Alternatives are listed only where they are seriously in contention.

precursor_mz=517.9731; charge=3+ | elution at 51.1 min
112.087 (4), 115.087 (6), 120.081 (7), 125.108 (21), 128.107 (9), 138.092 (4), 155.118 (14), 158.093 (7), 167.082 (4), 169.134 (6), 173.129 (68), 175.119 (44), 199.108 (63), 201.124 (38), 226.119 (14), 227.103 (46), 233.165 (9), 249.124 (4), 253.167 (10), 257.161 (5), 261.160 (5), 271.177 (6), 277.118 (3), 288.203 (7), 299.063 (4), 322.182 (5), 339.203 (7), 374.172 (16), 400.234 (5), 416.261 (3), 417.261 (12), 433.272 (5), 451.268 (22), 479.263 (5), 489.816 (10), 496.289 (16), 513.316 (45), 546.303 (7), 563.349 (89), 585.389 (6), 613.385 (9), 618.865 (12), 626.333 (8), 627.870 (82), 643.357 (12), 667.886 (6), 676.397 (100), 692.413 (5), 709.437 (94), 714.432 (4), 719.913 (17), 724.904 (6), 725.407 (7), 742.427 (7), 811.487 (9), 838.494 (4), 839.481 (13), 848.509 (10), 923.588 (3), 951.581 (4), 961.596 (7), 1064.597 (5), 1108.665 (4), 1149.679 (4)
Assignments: 175.119 -> y1 | 288.203 -> y2 | 416.261 -> y3 | 513.316 -> y4 | 257.161 -> y4^2 | 709.437 -> y6 | 433.272 -> y7^2 | 489.816 -> y8^2 | 563.349 -> y9^2 | 627.870 -> y10^2 | 676.397 -> y11^2 | 451.268 -> y11^3 | 719.913 -> y12^2 | 201.124 -> b2 | 158.093 -> y1-17 | 271.177 -> y2-17 | 496.289 -> y4-17 | 692.413 -> y6-17 | 848.509 -> y7-17 | 961.596 -> y8-17 | 1108.665 -> y9-17 | 618.865 -> y10-18^2 | 667.886 -> y11-17^2 | 173.129 -> a2 | 199.108 -> internal PE-28 | 226.119 -> internal PQ | 227.103 -> internal PE | 233.165 -> internal FL-28 | 249.124 -> internal EF-28 | 261.160 -> internal FL | 277.118 -> internal EF | 339.203 -> internal PQL | 374.172 -> internal PEF | 417.261 -> internal FLR | 546.303 -> internal EFLR | 643.357 -> internal PEFLR | 112.087 -> immonium R-17 | 120.081 -> immonium F
Peptide call: LSPEFLRPVPQLR
P(correct): 0.99
Calculated mass: 1550.8933 Da; Explained intensity: 83%; Cleavages seen: 11 of 12; Taxon: Homo sapiens; Precursor neutral mass: 1550.897 Da

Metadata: Source organism: Homo sapiens. Precursor fragmentation: HCD.